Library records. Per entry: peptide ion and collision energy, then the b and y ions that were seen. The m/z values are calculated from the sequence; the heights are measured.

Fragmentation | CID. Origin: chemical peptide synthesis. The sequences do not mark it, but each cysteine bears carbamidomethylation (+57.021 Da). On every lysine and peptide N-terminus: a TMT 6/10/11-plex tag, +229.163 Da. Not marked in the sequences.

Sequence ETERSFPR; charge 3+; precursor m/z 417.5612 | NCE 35
> 175.119:140 <y1>
> 253.640:20 <y4²⁺>
> 272.172:210 <y2>
> 331.690:509 <y5²⁺>
> 359.213:270 <b1>
> 373.206:380 <b4²⁺>
> 396.212:999 <y6²⁺>
> 446.735:400 <y7²⁺>
> 460.260:160 <b2>
> 490.256:579 <b6²⁺>
> 506.272:330 <y4>
> 538.782:270 <b7²⁺>
> 589.303:270 <b3>
> 662.373:10 <y5>

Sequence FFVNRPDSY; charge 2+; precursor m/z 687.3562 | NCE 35
> 377.239:40 <b1>
> 447.263:90 <b5²⁺>
> 481.193:30 <y4>
> 495.790:10 <b6²⁺>
> 524.307:50 <b2>
> 553.303:999 <b7²⁺>
> 596.819:50 <b8²⁺>
> 623.375:50 <b3>
> 737.418:30 <b4>
> 751.337:20 <y6>
> 850.405:30 <y7>
> 893.519:20 <b5>
> 997.474:80 <y8>

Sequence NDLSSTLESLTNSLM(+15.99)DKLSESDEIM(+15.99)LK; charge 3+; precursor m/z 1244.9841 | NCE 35
> 459.240:333 <b2>
> 572.324:166 <b3>
> 878.522:333 <y5>
> 884.002:666 <y11²⁺>
> 1080.581:333 <y7>
> 1089.562:333 <b8>
> 1162.606:166 <b17²⁺>
> 1172.113:333 <y16²⁺>
> 1176.595:166 <b9>
> 1209.623:500 <y8>
> 1222.637:333 <y17²⁺>
> 1296.655:333 <y9>
> 1322.695:333 <y19²⁺>
> 1327.186:166 <b20²⁺>
> 1387.216:166 <y20²⁺>
> 1428.215:999 <b22²⁺>
> 1492.737:333 <b23²⁺>
> 1537.798:166 <y23²⁺>
> 1549.279:333 <b24²⁺>
> 1966.948:333 <b16>

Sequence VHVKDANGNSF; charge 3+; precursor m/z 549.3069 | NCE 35
> 166.086:44 <y1>
> 253.118:133 <y2>
> 329.239:67 <b1>
> 367.161:22 <y3>
> 461.816:422 <b4²⁺>
> 466.298:400 <b2>
> 519.329:711 <b5²⁺>
> 538.226:955 <y5>
> 541.277:133 <y8²⁺>
> 554.848:155 <b6²⁺>
> 565.366:22 <b3>
> 609.263:44 <y6>
> 611.869:355 <b7²⁺>
> 640.380:333 <b8²⁺>
> 659.341:67 <y10²⁺>
> 697.401:999 <b9²⁺>
> 724.290:22 <y7>
> 740.917:200 <b10²⁺>

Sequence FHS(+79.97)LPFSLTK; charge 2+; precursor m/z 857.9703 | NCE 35
> 376.276:240 <y1>
> 377.239:240 <b1>
> 477.323:110 <y2>
> 514.298:250 <b2>
> 517.826:10 <y7²⁺>
> 590.407:80 <y3>
> 601.325:50 <y8²⁺>
> 669.855:70 <y9²⁺>
> 670.336:40 <b9²⁺>
> 677.440:110 <y4>
> 681.296:10 <b3>
> 794.380:200 <b4>
> 824.508:100 <y5>
> 921.561:999 <y6>
> 1034.645:450 <y7>
> 1038.501:30 <b6>
> 1201.643:70 <y8>
> 1238.617:10 <b8>
> 1338.702:60 <y9>
> 1339.665:60 <b9>

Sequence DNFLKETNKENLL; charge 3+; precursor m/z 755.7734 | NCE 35
> 345.197:587 <b1>
> 459.240:176 <b2>
> 538.829:646 <b5²⁺>
> 595.335:59 <y8²⁺>
> 603.350:823 <b6²⁺>
> 606.308:294 <b3>
> 653.874:411 <b7²⁺>
> 710.895:352 <b8²⁺>
> 719.393:529 <b4>
> 773.964:294 <y9²⁺>
> 830.506:470 <y10²⁺>
> 845.529:235 <y5>
> 889.524:118 <b9²⁺>
> 904.040:235 <y11²⁺>
> 954.046:235 <b10²⁺>
> 959.572:294 <y6>
> 961.062:999 <y12²⁺>
> 1011.067:294 <b11²⁺>
> 1060.620:587 <y7>
> 1076.651:118 <b5>
> 1189.663:294 <y8>
> 1205.693:59 <b6>

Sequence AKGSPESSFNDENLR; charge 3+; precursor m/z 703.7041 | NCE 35
> 288.203:20 <y2>
> 301.207:20 <b1>
> 329.736:40 <b2²⁺>
> 358.247:60 <b3²⁺>
> 402.246:370 <y3>
> 514.811:430 <b6²⁺>
> 531.289:519 <y4>
> 558.327:170 <b7²⁺>
> 601.843:180 <b8²⁺>
> 646.315:80 <y5>
> 654.297:80 <y11²⁺>
> 658.465:20 <b2>
> 675.377:140 <b9²⁺>
> 715.487:20 <b3>
> 732.398:140 <b10²⁺>
> 760.358:90 <y6>
> 789.912:999 <b11²⁺>
> 802.519:80 <b4>
> 854.433:170 <b12²⁺>
> 904.952:80 <y14²⁺>
> 907.427:70 <y7>
> 911.455:270 <b13²⁺>
> 967.997:150 <b14²⁺>
> 994.459:70 <y8>
> 1028.614:20 <b6>
> 1081.491:190 <y9>
> 1115.646:10 <b7>
> 1210.533:20 <y10>
> 1307.586:150 <y11>
> 1451.640:30 <y13>

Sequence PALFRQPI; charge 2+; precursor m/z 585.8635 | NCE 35
> 229.155:250 <y2>
> 327.223:10 <b1>
> 330.695:20 <y5²⁺>
> 357.213:70 <y3>
> 387.237:30 <y6²⁺>
> 398.260:250 <b2>
> 407.760:999 <b5²⁺>
> 422.756:20 <y7²⁺>
> 471.790:789 <b6²⁺>
> 511.344:569 <b3>
> 513.314:150 <y4>
> 520.316:989 <b7²⁺>
> 658.413:280 <b4>
> 660.383:200 <y5>
> 773.467:210 <y6>
> 814.514:330 <b5>
> 844.504:150 <y7>
> 942.572:340 <b6>
> 1039.625:40 <b7>

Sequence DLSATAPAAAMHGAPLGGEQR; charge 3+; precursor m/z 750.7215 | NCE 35
> 303.178:130 <y2>
> 345.197:50 <b1>
> 378.704:10 <y7²⁺>
> 442.733:10 <y9²⁺>
> 458.281:40 <b2>
> 489.242:20 <y4>
> 511.262:290 <y10²⁺>
> 545.313:40 <b3>
> 546.263:80 <y5>
> 576.783:60 <y11²⁺>
> 612.301:50 <y12²⁺>
> 616.350:80 <b4>
> 647.820:20 <y13²⁺>
> 659.347:20 <y6>
> 683.853:460 <b12²⁺>
> 712.364:999 <b13²⁺>
> 717.398:120 <b5>
> 731.865:170 <y15²⁺>
> 756.400:400 <y7>
> 767.383:20 <y16²⁺>
> 788.435:509 <b6>
> 796.409:10 <b15²⁺>
> 817.907:20 <y17²⁺>
> 827.437:210 <y8>
> 852.951:100 <b16²⁺>
> 881.461:40 <b17²⁺>
> 884.458:819 <y9>
> 885.488:569 <b7>
> 896.942:20 <y19²⁺>
> 909.972:40 <b18²⁺>
> 953.484:40 <y20²⁺>
> 956.525:90 <b8>
> 974.493:420 <b19²⁺>
> 1021.517:390 <y10>
> 1027.562:90 <b9>
> 1038.523:100 <b20²⁺>
> 1098.599:220 <b10>
> 1152.558:80 <y11>
> 1223.595:40 <y12>
> 1229.640:390 <b11>
> 1294.632:20 <y13>
> 1366.699:10 <b12>
> 1462.722:10 <y15>
> 1494.757:10 <b14>